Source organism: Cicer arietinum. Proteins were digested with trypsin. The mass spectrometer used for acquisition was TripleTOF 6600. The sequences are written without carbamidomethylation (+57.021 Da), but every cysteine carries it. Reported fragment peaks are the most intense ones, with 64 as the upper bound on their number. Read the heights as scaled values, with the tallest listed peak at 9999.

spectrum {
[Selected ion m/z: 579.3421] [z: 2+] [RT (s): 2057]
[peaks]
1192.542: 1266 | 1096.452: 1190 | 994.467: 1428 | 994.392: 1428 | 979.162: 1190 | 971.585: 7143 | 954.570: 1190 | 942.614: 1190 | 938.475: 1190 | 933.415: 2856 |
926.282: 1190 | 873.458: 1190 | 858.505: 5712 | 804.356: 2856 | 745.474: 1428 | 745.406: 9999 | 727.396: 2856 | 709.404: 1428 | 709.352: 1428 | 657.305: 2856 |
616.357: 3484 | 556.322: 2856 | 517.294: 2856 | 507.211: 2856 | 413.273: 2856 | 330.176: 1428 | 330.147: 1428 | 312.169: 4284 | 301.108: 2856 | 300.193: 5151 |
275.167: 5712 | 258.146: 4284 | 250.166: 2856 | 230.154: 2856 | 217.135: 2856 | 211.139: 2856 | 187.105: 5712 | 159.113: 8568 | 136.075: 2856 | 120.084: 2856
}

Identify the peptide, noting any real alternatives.
1) SVLLEVLEQK, firm

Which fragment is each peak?
ion	m/z
a2	159.11
b2	187.11
y2-NH3	258.15
y2	275.17
b3	300.19
b4	413.27
y4	517.29
y5	616.36
y6-H2O	727.40
y6	745.41
y7	858.51
y8	971.59

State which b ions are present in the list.
b2, b3 and b4.

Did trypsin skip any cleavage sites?
Missed sites: 0.

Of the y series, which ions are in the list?
y2, y4, y5, y6, y7 and y8.

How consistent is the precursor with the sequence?
The calculated m/z is 579.3424, so the error is -0.6 ppm.